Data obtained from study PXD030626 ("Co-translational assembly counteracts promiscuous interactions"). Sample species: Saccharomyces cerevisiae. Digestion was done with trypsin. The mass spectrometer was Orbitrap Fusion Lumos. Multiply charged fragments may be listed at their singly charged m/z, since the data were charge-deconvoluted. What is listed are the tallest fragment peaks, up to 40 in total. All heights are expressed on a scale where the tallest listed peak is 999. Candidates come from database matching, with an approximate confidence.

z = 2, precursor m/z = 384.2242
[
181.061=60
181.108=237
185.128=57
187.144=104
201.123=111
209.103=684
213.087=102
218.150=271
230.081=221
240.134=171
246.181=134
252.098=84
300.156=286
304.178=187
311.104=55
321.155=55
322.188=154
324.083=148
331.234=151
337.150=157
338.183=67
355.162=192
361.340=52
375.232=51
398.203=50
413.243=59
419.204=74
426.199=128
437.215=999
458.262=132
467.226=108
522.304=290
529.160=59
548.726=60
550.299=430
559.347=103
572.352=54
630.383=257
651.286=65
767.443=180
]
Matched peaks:
218.150	y2
331.234	y3
559.347	y5
630.383	y6
209.103	b2
322.188	b3
437.215	b4
550.299	b5
201.123	y2-NH3
304.178	b3-H2O
419.204	b4-H2O
181.108	a2
522.304	a5
767.443	prec
185.128	internal AI
300.156	internal AID
413.243	internal AIDI
Leading candidate: HAIDIAK
Est. probability: 98%
Precursor mass error: +0.1 ppm; Matched intensity: 66%; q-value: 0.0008; Protein match: Sphingoid long chain base kinase 4 (LCB4, Q12246); Organism: Saccharomyces cerevisiae; Precursor neutral mass: 766.434 Da; Stretches of unproven order: A6-K7